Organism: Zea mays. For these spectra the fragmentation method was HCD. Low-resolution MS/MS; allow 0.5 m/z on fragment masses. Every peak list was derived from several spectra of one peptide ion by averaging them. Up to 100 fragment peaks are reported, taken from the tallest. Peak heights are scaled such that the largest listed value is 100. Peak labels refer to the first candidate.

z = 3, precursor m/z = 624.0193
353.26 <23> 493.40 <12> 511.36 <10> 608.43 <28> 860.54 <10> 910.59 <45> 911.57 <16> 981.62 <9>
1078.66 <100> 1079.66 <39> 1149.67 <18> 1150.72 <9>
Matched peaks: 910.59 = y9+, 981.62 = y10+ +A, 1078.66 = y11+ +P, 1149.67 = y12+ +A, 608.43 = b7+, 911.57 = y9+ isotope, 1079.66 = y11+ isotope, 1150.72 = y12+ isotope
Peptide: PLSAAPALAPAPDKPASAPK
How sure: 90%
PTMs: none
Share of listed intensity explained: 83%
Bonds covered: 5 of 19